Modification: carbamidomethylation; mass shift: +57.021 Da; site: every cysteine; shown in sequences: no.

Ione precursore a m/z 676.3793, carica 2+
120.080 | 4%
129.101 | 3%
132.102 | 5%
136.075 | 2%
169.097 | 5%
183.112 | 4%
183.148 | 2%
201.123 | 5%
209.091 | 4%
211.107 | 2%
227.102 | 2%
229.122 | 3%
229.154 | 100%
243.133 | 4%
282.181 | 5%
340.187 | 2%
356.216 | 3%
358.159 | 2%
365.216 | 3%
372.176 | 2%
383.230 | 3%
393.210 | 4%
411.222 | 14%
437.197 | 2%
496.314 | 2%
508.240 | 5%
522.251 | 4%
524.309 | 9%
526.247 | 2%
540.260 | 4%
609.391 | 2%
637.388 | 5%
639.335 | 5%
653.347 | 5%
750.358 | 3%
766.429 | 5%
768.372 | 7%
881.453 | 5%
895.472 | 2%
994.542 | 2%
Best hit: EVEPALELLEPI
Chance of being right: 0.90
Alternatives: -
Elemental formula: C62H102N12O21 | Calculated mass: 1350.7282 Da | Matched intensity: 80% | Bond coverage: 9 of 11 | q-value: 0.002 | Protein match: Rab GDP dissociation inhibitor alpha (GDI1, P31150) | Position in protein: 365-376 | Protein's organism: Homo sapiens | Observed mass: 1350.744 Da | Stretches of unproven order: E1-V2, P4-A5
Fragment annotation: 132.102 is y1, 169.097 is internal PA, 201.123 is a2, 209.091 is internal EP-H2O, 211.107 is b2-H2O, 227.102 is internal EP, 229.122 is b2, 229.154 is y2, 243.133 is internal LE, 282.181 is internal PAL, 340.187 is y3-H2O, 356.216 is internal LEL, 358.159 is b3, 411.222 is internal EPAL, 437.197 is b4-H2O, 508.240 is b5-H2O, 524.309 is internal PALEL, 526.247 is b5, 637.388 is internal PALELL, 639.335 is b6, 750.358 is b7-H2O, 768.372 is b7, 881.453 is b8, 994.542 is b9

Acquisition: The material is from Homo sapiens. Recorded for this sample: material: L-PRF conditioned medium; extract: conditioned medium, 3 kDa ultrafiltration. Protease: trypsin. Recorded with HCD fragmentation (instrument: LTQ Orbitrap Elite).